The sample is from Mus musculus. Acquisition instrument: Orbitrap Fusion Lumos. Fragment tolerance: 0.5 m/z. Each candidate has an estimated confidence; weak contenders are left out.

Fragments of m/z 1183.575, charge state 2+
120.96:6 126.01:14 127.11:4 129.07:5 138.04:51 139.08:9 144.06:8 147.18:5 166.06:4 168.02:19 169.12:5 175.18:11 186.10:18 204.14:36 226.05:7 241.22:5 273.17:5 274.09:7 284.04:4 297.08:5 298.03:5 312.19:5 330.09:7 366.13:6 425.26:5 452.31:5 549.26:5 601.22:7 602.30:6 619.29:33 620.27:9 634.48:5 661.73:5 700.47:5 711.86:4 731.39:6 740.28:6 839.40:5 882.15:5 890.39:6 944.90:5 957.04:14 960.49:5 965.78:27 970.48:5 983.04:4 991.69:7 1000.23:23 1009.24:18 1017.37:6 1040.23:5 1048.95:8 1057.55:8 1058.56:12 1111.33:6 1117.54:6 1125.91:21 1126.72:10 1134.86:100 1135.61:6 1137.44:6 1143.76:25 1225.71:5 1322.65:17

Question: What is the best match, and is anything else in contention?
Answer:
- GPDS[+79.9663]PLLQRPQHLIDQGQMR - 99%

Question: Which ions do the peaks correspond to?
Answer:
m/z 175.18: y(1) +R
m/z 619.29: y(5)
m/z 960.49: y(8) +LID
m/z 1225.71: y(10) +QH
m/z 1322.65: y(11) +P
m/z 965.78: y(16) 2+
m/z 1048.95: y(17) 2+ +S[+79.9663]
m/z 601.22: y(5)-H2O
m/z 1000.23: y(17)-H3PO4 2+
m/z 1057.55: y(18)-H3PO4 2+
m/z 549.26: b(6)-H3PO4
m/z 1134.86: precursor-H3PO4 2+
m/z 620.27: y(5) M+1

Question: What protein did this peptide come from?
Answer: Brefeldin A-inhibited guanine nucleotide-exchange protein 3 (Arfgef3, Q3UGY8), residues 2051 to 2070.

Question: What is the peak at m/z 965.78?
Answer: m/z: 965.78 | Ion: y(16) 2+ | Description: the last 16 residues (PLLQRPQHLIDQGQMR), charge 2+